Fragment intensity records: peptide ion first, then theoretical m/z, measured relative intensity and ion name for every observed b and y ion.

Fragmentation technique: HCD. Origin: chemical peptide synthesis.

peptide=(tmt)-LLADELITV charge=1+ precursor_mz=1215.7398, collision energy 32
(343.254, 33%) b1
(456.338, 33%) b2
(527.375, 23%) b3
(642.402, 69%) b4
(771.445, 97%) b5
(884.529, 100%) b6
(997.613, 50%) b7
(1098.661, 12%) b8

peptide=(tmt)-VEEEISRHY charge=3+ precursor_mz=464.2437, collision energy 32
(182.081, 13%) y1
(281.640, 6%) y4^2
(319.140, 13%) y2
(329.239, 24%) b1
(338.182, 12%) y5^2
(458.281, 51%) b2
(475.241, 8%) y3
(531.746, 2%) y8^2
(536.795, 44%) b7^2
(562.273, 100%) y4
(587.324, 79%) b3
(605.325, 16%) b8^2
(675.357, 41%) y5
(716.366, 81%) b4
(804.400, 14%) y6
(829.450, 5%) b5
(916.482, 4%) b6
(1062.485, 3%) y8

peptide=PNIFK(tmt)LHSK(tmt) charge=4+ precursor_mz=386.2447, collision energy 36
(212.103, 24%) b2
(300.687, 16%) y3^2
(325.187, 4%) b3
(357.229, 2%) y4^2
(357.574, 4%) y5^3
(376.276, 27%) y1
(406.597, 7%) y6^3
(415.260, 4%) b5^2
(463.308, 100%) y2
(482.306, 2%) y8^3
(535.858, 10%) y5^2
(600.367, 30%) y3
(609.392, 14%) y6^2
(713.451, 9%) y4
(829.513, 2%) b5

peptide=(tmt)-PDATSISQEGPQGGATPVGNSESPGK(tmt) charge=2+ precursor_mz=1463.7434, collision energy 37
(376.276, 19%) y1
(433.297, 8%) y2
(442.250, 58%) b2
(513.287, 18%) b3
(530.350, 100%) y3
(614.335, 21%) b4
(617.382, 51%) y4
(701.367, 41%) b5
(746.425, 10%) y5
(814.451, 27%) b6
(833.457, 16%) y6
(901.483, 17%) b7
(1004.521, 30%) y8
(1029.541, 15%) b8
(1158.584, 30%) b9
(1200.642, 53%) y10
(1215.605, 13%) b10
(1301.690, 12%) y11
(1486.770, 8%) y14

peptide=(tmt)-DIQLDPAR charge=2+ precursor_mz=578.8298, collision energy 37
(175.119, 24%) y1
(343.209, 100%) y3
(345.197, 14%) b1
(458.281, 8%) b2
(586.340, 14%) b3
(699.424, 7%) b4
(812.462, 5%) y7
(814.451, 70%) b5
(982.541, 2%) b7

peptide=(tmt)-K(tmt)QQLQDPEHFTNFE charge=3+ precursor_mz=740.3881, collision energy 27
(148.060, 14%) y1
(294.218, 2%) b1^2
(295.129, 8%) y2
(358.247, 1%) b2^2
(409.172, 2%) y3
(422.276, 5%) b3^2
(478.818, 4%) b4^2
(510.219, 5%) y4
(542.848, 8%) b5^2
(587.428, 2%) b1
(600.361, 100%) b6^2
(648.887, 2%) b7^2
(657.288, 2%) y5
(713.409, 47%) b8^2
(781.938, 29%) b9^2
(794.347, 3%) y6
(855.472, 8%) b10^2
(905.996, 3%) b11^2
(963.018, 3%) b12^2
(1020.442, 6%) y8
(1036.552, 10%) b13^2
(1199.715, 3%) b6

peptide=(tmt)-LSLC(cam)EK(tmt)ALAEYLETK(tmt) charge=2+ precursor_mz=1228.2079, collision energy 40
(343.254, 70%) b1
(376.276, 99%) y1
(430.286, 87%) b2
(477.323, 100%) y2
(543.370, 39%) b3
(606.366, 61%) y3
(630.873, 8%) b7^2
(687.415, 26%) b8^2
(703.401, 38%) b4
(719.450, 26%) y4
(722.934, 21%) b9^2
(787.455, 49%) b10^2
(812.490, 10%) y10^2
(832.444, 48%) b5
(868.987, 17%) b11^2
(877.011, 7%) y11^2
(882.513, 36%) y5
(1011.556, 26%) y6
(1057.084, 11%) y14^2
(1082.593, 30%) y7
(1189.702, 79%) b6
(1195.677, 24%) y8
(1260.739, 71%) b7
(1266.714, 19%) y9
(1373.823, 45%) b8
(1444.860, 21%) b9
(1573.902, 23%) b10

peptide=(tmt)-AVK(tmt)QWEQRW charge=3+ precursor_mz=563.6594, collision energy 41
(205.097, 15%) y1
(301.207, 68%) b1
(361.198, 13%) y2
(379.270, 51%) b3^2
(400.276, 37%) b2
(443.300, 100%) b4^2
(489.257, 65%) y3
(536.339, 51%) b5^2
(600.861, 62%) b6^2
(618.299, 17%) y4
(645.351, 6%) y7^2
(664.890, 25%) b7^2
(694.885, 7%) y8^2
(757.534, 2%) b3
(804.379, 12%) y5
(885.592, 4%) b4
(932.437, 9%) y6
(1200.714, 2%) b6
(1289.695, 2%) y7